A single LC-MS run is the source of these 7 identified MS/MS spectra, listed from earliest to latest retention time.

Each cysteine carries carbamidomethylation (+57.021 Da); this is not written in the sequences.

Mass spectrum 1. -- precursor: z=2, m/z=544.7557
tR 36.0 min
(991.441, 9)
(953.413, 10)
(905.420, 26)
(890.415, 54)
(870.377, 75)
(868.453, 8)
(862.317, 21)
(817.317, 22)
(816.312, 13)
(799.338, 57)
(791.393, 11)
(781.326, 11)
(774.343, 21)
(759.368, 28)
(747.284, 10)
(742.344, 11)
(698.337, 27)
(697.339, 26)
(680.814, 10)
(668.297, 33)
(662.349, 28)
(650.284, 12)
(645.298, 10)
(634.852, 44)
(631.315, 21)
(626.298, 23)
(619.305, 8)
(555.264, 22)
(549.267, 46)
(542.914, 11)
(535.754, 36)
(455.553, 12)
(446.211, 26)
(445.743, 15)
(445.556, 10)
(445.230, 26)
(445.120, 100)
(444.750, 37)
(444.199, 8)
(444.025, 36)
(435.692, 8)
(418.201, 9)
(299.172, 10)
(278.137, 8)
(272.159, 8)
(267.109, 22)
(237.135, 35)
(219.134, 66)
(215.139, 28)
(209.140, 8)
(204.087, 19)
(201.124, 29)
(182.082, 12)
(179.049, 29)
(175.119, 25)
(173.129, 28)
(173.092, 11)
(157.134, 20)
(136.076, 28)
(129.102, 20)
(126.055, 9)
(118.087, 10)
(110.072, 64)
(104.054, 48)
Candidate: HVGTEGSMATV (99%)
PTMs: none
Mass error: +0.0 ppm
From protein: BPI fold-containing family B member 2 (BPIFB2, Q8N4F0)
Peptide ends: one end was not made by the enzyme
Order not shown by the fragments: H1-V2, G3-S7
Matched peaks:
(991.441, 9) (n/a)
(953.413, 10) (b10-H2O)
(905.420, 26) (n/a)
(890.415, 54) (n/a)
(870.377, 75) (b9)
(868.453, 8) (n/a)
(862.317, 21) (n/a)
(817.317, 22) (n/a)
(816.312, 13) (n/a)
(799.338, 57) (b8)
(791.393, 11) (n/a)
(781.326, 11) (b8-H2O)
(774.343, 21) (n/a)
(759.368, 28) (n/a)
(747.284, 10) (n/a)
(742.344, 11) (n/a)
(698.337, 27) (n/a)
(697.339, 26) (n/a)
(680.814, 10) (n/a)
(668.297, 33) (b7)
(662.349, 28) (n/a)
(650.284, 12) (b7-H2O)
(645.298, 10) (n/a)
(634.852, 44) (n/a)
(631.315, 21) (n/a)
(626.298, 23) (n/a)
(619.305, 8) (n/a)
(555.264, 22) (n/a)
(549.267, 46) (n/a)
(542.914, 11) (n/a)
(535.754, 36) (parent-H2O²⁺)
(455.553, 12) (n/a)
(446.211, 26) (n/a)
(445.743, 15) (n/a)
(445.556, 10) (n/a)
(445.230, 26) (n/a)
(445.120, 100) (n/a)
(444.750, 37) (n/a)
(444.199, 8) (n/a)
(444.025, 36) (n/a)
(435.692, 8) (b9²⁺)
(418.201, 9) (n/a)
(299.172, 10) (n/a)
(278.137, 8) (n/a)
(272.159, 8) (y3-H2O)
(267.109, 22) (n/a)
(237.135, 35) (b2)
(219.134, 66) (y2)
(215.139, 28) (n/a)
(209.140, 8) (a2)
(204.087, 19) (n/a)
(201.124, 29) (y2-H2O)
(182.082, 12) (n/a)
(179.049, 29) (n/a)
(175.119, 25) (n/a)
(173.129, 28) (n/a)
(173.092, 11) (n/a)
(157.134, 20) (n/a)
(136.076, 28) (n/a)
(129.102, 20) (n/a)
(126.055, 9) (n/a)
(118.087, 10) (y1)
(110.072, 64) (imm. H)
(104.054, 48) (imm. M)

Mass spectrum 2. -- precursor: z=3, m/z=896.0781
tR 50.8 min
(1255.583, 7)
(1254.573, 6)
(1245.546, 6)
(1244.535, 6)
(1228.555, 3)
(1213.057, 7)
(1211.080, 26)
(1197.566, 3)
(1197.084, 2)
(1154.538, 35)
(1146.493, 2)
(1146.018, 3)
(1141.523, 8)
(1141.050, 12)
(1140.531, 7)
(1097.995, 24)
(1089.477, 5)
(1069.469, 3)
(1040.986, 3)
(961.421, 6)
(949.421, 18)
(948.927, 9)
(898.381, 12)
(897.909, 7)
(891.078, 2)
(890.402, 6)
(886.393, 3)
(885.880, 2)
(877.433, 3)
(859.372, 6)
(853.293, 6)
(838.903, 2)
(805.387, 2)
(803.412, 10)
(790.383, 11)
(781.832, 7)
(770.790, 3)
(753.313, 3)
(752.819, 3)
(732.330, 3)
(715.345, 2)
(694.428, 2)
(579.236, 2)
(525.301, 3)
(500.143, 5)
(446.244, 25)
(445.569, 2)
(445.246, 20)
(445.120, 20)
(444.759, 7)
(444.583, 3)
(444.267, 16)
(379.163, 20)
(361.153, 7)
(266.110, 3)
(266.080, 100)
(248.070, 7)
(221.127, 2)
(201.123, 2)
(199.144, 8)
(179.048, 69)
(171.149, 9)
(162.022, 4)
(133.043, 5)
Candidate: VVVCQEHSCKPGQVCQPSGGILSC (90%)
PTMs: only the fixed ones
Mass error: -0.3 ppm
From protein: IgGFc-binding protein (FCGBP, Q9Y6R7)
Peptide ends: one end was not made by the enzyme
Order not shown by the fragments: V3-E6, H7-Q16, P17-S18
Matched peaks:
(1255.583, 7) (n/a)
(1254.573, 6) (b23²⁺)
(1245.546, 6) (n/a)
(1244.535, 6) (y22²⁺)
(1228.555, 3) (n/a)
(1213.057, 7) (n/a)
(1211.080, 26) (b22²⁺)
(1197.566, 3) (n/a)
(1197.084, 2) (n/a)
(1154.538, 35) (b21²⁺)
(1146.493, 2) (n/a)
(1146.018, 3) (b21-NH3²⁺)
(1141.523, 8) (n/a)
(1141.050, 12) (n/a)
(1140.531, 7) (n/a)
(1097.995, 24) (b20²⁺)
(1089.477, 5) (b20-NH3²⁺)
(1069.469, 3) (b19²⁺)
(1040.986, 3) (b18²⁺)
(961.421, 6) (n/a)
(949.421, 18) (b16²⁺ isotope)
(948.927, 9) (b16²⁺)
(898.381, 12) (n/a)
(897.909, 7) (n/a)
(891.078, 2) (n/a)
(890.402, 6) (parent-NH3³⁺)
(886.393, 3) (n/a)
(885.880, 2) (n/a)
(877.433, 3) (n/a)
(859.372, 6) (n/a)
(853.293, 6) (n/a)
(838.903, 2) (n/a)
(805.387, 2) (n/a)
(803.412, 10) (n/a)
(790.383, 11) (y8)
(781.832, 7) (n/a)
(770.790, 3) (n/a)
(753.313, 3) (n/a)
(752.819, 3) (n/a)
(732.330, 3) (n/a)
(715.345, 2) (b6)
(694.428, 2) (n/a)
(579.236, 2) (n/a)
(525.301, 3) (internal PSGGIL)
(500.143, 5) (n/a)
(446.244, 25) (n/a)
(445.569, 2) (n/a)
(445.246, 20) (n/a)
(445.120, 20) (n/a)
(444.759, 7) (n/a)
(444.583, 3) (n/a)
(444.267, 16) (n/a)
(379.163, 20) (y3)
(361.153, 7) (y3-H2O)
(266.110, 3) (n/a)
(266.080, 100) (y2)
(248.070, 7) (y2-H2O)
(221.127, 2) (n/a)
(201.123, 2) (internal LS)
(199.144, 8) (b2)
(179.048, 69) (y1)
(171.149, 9) (a2)
(162.022, 4) (n/a)
(133.043, 5) (imm. C(cam))

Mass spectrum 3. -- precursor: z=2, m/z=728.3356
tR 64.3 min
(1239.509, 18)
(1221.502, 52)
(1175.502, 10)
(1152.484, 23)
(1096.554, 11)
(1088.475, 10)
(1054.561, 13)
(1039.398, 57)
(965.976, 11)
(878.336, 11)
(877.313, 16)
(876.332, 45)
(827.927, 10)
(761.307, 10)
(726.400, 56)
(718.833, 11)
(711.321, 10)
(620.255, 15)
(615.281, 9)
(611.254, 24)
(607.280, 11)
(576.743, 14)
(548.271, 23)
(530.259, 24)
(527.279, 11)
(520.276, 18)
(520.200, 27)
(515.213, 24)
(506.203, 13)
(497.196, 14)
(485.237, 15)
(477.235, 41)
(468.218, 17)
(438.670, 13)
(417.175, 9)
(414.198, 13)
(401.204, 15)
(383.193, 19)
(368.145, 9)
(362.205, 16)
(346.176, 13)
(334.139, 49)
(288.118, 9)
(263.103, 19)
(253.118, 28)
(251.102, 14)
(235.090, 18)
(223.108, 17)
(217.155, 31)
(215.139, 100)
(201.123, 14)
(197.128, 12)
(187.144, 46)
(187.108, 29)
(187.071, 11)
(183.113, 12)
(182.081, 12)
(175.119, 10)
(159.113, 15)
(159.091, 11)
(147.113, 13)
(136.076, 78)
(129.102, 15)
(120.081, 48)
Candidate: RM[Oxidation]PCAEDYLSVV (90%) or RMP[Oxidation]CAEDYLSVV (10%)
PTMs: oxidation on M2
Mass error: +2.2 ppm
From protein: Albumin (ALB, P02768)
Peptide ends: one end was not made by the enzyme
Order not shown by the fragments: R1-E6
Matched peaks (best match):
(1239.509, 18) (b10)
(1221.502, 52) (b10-H2O)
(1175.502, 10) (n/a)
(1152.484, 23) (b9)
(1096.554, 11) (n/a)
(1088.475, 10) (b9-CH4SO)
(1054.561, 13) (n/a)
(1039.398, 57) (b8)
(965.976, 11) (n/a)
(878.336, 11) (n/a)
(877.313, 16) (n/a)
(876.332, 45) (b7)
(827.927, 10) (n/a)
(761.307, 10) (b6)
(726.400, 56) (n/a)
(718.833, 11) (n/a)
(711.321, 10) (n/a)
(620.255, 15) (b10²⁺)
(615.281, 9) (n/a)
(611.254, 24) (b10-H2O²⁺)
(607.280, 11) (n/a)
(576.743, 14) (b9²⁺)
(548.271, 23) (n/a)
(530.259, 24) (n/a)
(527.279, 11) (n/a)
(520.276, 18) (n/a)
(520.200, 27) (b8²⁺)
(515.213, 24) (n/a)
(506.203, 13) (n/a)
(497.196, 14) (n/a)
(485.237, 15) (n/a)
(477.235, 41) (n/a)
(468.218, 17) (n/a)
(438.670, 13) (b7²⁺)
(417.175, 9) (n/a)
(414.198, 13) (n/a)
(401.204, 15) (n/a)
(383.193, 19) (n/a)
(368.145, 9) (n/a)
(362.205, 16) (n/a)
(346.176, 13) (n/a)
(334.139, 49) (n/a)
(288.118, 9) (n/a)
(263.103, 19) (n/a)
(253.118, 28) (n/a)
(251.102, 14) (n/a)
(235.090, 18) (n/a)
(223.108, 17) (n/a)
(217.155, 31) (y2)
(215.139, 100) (n/a)
(201.123, 14) (n/a)
(197.128, 12) (n/a)
(187.144, 46) (n/a)
(187.108, 29) (n/a)
(187.071, 11) (n/a)
(183.113, 12) (n/a)
(182.081, 12) (n/a)
(175.119, 10) (n/a)
(159.113, 15) (n/a)
(159.091, 11) (n/a)
(147.113, 13) (n/a)
(136.076, 78) (imm. Y)
(129.102, 15) (n/a)
(120.081, 48) (n/a)

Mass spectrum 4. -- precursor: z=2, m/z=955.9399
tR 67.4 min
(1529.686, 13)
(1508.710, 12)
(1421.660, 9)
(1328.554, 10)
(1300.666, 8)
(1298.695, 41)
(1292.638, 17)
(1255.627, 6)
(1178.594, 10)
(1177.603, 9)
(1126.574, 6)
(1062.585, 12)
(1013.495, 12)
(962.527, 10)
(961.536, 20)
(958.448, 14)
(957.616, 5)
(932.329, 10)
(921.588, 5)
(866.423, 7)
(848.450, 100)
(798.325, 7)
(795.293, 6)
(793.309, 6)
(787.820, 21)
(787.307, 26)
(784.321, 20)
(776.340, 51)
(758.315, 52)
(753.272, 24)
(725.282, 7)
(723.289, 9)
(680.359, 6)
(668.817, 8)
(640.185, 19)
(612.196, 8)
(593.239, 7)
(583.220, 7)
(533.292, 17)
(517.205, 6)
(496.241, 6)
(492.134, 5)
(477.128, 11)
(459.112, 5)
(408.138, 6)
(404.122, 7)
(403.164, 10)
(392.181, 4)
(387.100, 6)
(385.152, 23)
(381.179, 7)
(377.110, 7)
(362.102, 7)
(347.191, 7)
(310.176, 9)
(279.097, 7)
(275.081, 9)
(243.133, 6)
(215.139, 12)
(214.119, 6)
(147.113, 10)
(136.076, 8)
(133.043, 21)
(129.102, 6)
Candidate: ELCSEDDTLPAFSVEAK (99%)
PTMs: only the fixed ones
Mass error: +1.9 ppm
From protein: IgGFc-binding protein (FCGBP, Q9Y6R7)
Peptide ends: one end was not made by the enzyme
Order not shown by the fragments: E1-L2, P10-A11, S13-V14, E15-A16
Matched peaks:
(1529.686, 13) (n/a)
(1508.710, 12) (y14)
(1421.660, 9) (y13)
(1328.554, 10) (n/a)
(1300.666, 8) (n/a)
(1298.695, 41) (n/a)
(1292.638, 17) (y12)
(1255.627, 6) (n/a)
(1178.594, 10) (n/a)
(1177.603, 9) (y11)
(1126.574, 6) (n/a)
(1062.585, 12) (y10)
(1013.495, 12) (n/a)
(962.527, 10) (n/a)
(961.536, 20) (y9)
(958.448, 14) (n/a)
(957.616, 5) (n/a)
(932.329, 10) (b8-H2O)
(921.588, 5) (n/a)
(866.423, 7) (n/a)
(848.450, 100) (y8)
(798.325, 7) (n/a)
(795.293, 6) (n/a)
(793.309, 6) (n/a)
(787.820, 21) (n/a)
(787.307, 26) (n/a)
(784.321, 20) (n/a)
(776.340, 51) (n/a)
(758.315, 52) (n/a)
(753.272, 24) (n/a)
(725.282, 7) (n/a)
(723.289, 9) (n/a)
(680.359, 6) (y6)
(668.817, 8) (n/a)
(640.185, 19) (n/a)
(612.196, 8) (n/a)
(593.239, 7) (n/a)
(583.220, 7) (n/a)
(533.292, 17) (y5)
(517.205, 6) (n/a)
(496.241, 6) (n/a)
(492.134, 5) (n/a)
(477.128, 11) (n/a)
(459.112, 5) (n/a)
(408.138, 6) (n/a)
(404.122, 7) (n/a)
(403.164, 10) (b3)
(392.181, 4) (n/a)
(387.100, 6) (n/a)
(385.152, 23) (b3-H2O)
(381.179, 7) (n/a)
(377.110, 7) (internal CSE)
(362.102, 7) (n/a)
(347.191, 7) (y3)
(310.176, 9) (n/a)
(279.097, 7) (n/a)
(275.081, 9) (n/a)
(243.133, 6) (b2)
(215.139, 12) (a2)
(214.119, 6) (n/a)
(147.113, 10) (y1)
(136.076, 8) (n/a)
(133.043, 21) (imm. C(cam))
(129.102, 6) (y1-H2O)

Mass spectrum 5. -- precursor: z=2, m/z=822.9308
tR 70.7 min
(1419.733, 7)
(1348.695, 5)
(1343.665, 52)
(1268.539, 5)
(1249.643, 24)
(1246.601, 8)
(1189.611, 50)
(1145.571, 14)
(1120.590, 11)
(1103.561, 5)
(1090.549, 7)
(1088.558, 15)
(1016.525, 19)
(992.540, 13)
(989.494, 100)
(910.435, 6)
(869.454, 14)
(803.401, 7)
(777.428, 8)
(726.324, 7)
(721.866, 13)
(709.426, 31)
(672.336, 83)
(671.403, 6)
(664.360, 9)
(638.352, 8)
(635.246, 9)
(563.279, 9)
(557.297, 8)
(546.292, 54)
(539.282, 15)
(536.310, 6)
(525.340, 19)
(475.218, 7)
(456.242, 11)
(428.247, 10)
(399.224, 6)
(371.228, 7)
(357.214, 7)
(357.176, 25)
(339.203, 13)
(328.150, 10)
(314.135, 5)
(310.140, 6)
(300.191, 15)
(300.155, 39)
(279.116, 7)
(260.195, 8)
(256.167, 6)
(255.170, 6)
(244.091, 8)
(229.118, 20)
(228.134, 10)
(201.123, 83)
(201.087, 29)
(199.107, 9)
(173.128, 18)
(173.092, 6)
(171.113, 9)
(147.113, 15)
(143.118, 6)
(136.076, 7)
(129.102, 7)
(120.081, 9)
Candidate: AEVGVTVPDTITEWK (99%)
PTMs: none
Mass error: +3.9 ppm
Peptide ends: one end was not made by the enzyme
Order not shown by the fragments: A1-E2, P8-I11, T12-W14
Matched peaks:
(1419.733, 7) (n/a)
(1348.695, 5) (n/a)
(1343.665, 52) (n/a)
(1268.539, 5) (n/a)
(1249.643, 24) (n/a)
(1246.601, 8) (n/a)
(1189.611, 50) (y10)
(1145.571, 14) (n/a)
(1120.590, 11) (n/a)
(1103.561, 5) (n/a)
(1090.549, 7) (n/a)
(1088.558, 15) (y9)
(1016.525, 19) (n/a)
(992.540, 13) (n/a)
(989.494, 100) (y8)
(910.435, 6) (n/a)
(869.454, 14) (n/a)
(803.401, 7) (n/a)
(777.428, 8) (n/a)
(726.324, 7) (n/a)
(721.866, 13) (n/a)
(709.426, 31) (n/a)
(672.336, 83) (n/a)
(671.403, 6) (n/a)
(664.360, 9) (n/a)
(638.352, 8) (b7-H2O)
(635.246, 9) (n/a)
(563.279, 9) (y4)
(557.297, 8) (b6)
(546.292, 54) (n/a)
(539.282, 15) (b6-H2O)
(536.310, 6) (n/a)
(525.340, 19) (n/a)
(475.218, 7) (n/a)
(456.242, 11) (b5)
(428.247, 10) (a5)
(399.224, 6) (n/a)
(371.228, 7) (n/a)
(357.214, 7) (internal VGVT)
(357.176, 25) (b4)
(339.203, 13) (n/a)
(328.150, 10) (n/a)
(314.135, 5) (internal PDT)
(310.140, 6) (n/a)
(300.191, 15) (internal VTV)
(300.155, 39) (b3)
(279.116, 7) (n/a)
(260.195, 8) (n/a)
(256.167, 6) (internal VGV)
(255.170, 6) (n/a)
(244.091, 8) (n/a)
(229.118, 20) (n/a)
(228.134, 10) (n/a)
(201.123, 83) (n/a)
(201.087, 29) (b2)
(199.107, 9) (n/a)
(173.128, 18) (n/a)
(173.092, 6) (a2)
(171.113, 9) (n/a)
(147.113, 15) (y1)
(143.118, 6) (n/a)
(136.076, 7) (n/a)
(129.102, 7) (y1-H2O)
(120.081, 9) (n/a)

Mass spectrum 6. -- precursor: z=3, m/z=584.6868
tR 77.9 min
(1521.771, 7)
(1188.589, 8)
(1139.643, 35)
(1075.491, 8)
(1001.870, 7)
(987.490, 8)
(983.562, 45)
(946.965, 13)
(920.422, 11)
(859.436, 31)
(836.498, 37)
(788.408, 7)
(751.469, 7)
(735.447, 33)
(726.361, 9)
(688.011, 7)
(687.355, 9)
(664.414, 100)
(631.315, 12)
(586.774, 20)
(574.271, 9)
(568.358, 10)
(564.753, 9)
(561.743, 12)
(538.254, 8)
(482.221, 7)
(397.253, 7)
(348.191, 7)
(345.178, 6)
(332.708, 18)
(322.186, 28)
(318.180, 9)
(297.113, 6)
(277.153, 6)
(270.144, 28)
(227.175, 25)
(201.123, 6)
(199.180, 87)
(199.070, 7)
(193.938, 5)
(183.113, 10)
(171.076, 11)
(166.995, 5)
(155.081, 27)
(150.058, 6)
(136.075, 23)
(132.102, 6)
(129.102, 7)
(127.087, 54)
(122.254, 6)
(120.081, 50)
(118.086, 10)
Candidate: LLSTVVGVFTAPGLHLK (90%)
PTMs: none
Mass error: +2.3 ppm
From protein: Angiotensinogen (AGT, P01019)
Peptide ends: one end was not made by the enzyme
Order not shown by the fragments: S3-V6, G7-V8, P12-L14, H15-K17
Matched peaks:
(1521.771, 7) (n/a)
(1188.589, 8) (n/a)
(1139.643, 35) (y11)
(1075.491, 8) (n/a)
(1001.870, 7) (n/a)
(987.490, 8) (n/a)
(983.562, 45) (y9)
(946.965, 13) (n/a)
(920.422, 11) (n/a)
(859.436, 31) (n/a)
(836.498, 37) (y8)
(788.408, 7) (n/a)
(751.469, 7) (b8-H2O)
(735.447, 33) (y7)
(726.361, 9) (n/a)
(688.011, 7) (n/a)
(687.355, 9) (n/a)
(664.414, 100) (y6)
(631.315, 12) (n/a)
(586.774, 20) (n/a)
(574.271, 9) (n/a)
(568.358, 10) (n/a)
(564.753, 9) (n/a)
(561.743, 12) (n/a)
(538.254, 8) (n/a)
(482.221, 7) (n/a)
(397.253, 7) (y3)
(348.191, 7) (internal VFT)
(345.178, 6) (n/a)
(332.708, 18) (y6²⁺)
(322.186, 28) (n/a)
(318.180, 9) (n/a)
(297.113, 6) (n/a)
(277.153, 6) (n/a)
(270.144, 28) (internal TAP)
(227.175, 25) (b2)
(201.123, 6) (internal LS)
(199.180, 87) (a2)
(199.070, 7) (n/a)
(193.938, 5) (n/a)
(183.113, 10) (internal LS-H2O)
(171.076, 11) (n/a)
(166.995, 5) (n/a)
(155.081, 27) (internal PG)
(150.058, 6) (n/a)
(136.075, 23) (n/a)
(132.102, 6) (n/a)
(129.102, 7) (y1-H2O)
(127.087, 54) (internal PG-CO)
(122.254, 6) (n/a)
(120.081, 50) (imm. F)
(118.086, 10) (n/a)

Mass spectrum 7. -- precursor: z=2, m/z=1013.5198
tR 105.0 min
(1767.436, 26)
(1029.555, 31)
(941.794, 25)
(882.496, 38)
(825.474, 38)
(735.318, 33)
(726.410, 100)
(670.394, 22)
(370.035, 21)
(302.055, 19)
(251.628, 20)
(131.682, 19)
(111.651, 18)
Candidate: EDYLDVYVFGVGPLVNQV (90%)
PTMs: none
Mass error: +7.7 ppm
From protein: Complement factor B (CFB, P00751)
Peptide ends: one end was not made by the enzyme
Order not shown by the fragments: E1-V6, Y7-V8, G12-V18
Matched peaks:
(1767.436, 26) (n/a)
(1029.555, 31) (y10)
(941.794, 25) (n/a)
(882.496, 38) (y9)
(825.474, 38) (y8)
(735.318, 33) (b6)
(726.410, 100) (y7)
(670.394, 22) (n/a)
(370.035, 21) (n/a)
(302.055, 19) (n/a)
(251.628, 20) (n/a)
(131.682, 19) (n/a)
(111.651, 18) (n/a)

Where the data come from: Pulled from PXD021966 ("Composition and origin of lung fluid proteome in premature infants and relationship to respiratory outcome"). Organism(s): Homo sapiens. Experimental condition: material: tracheal aspirate; clinical group: intubated premature infant with lung injury. Digestion of the proteins employed trypsin. Instrument: Q Exactive, HCD.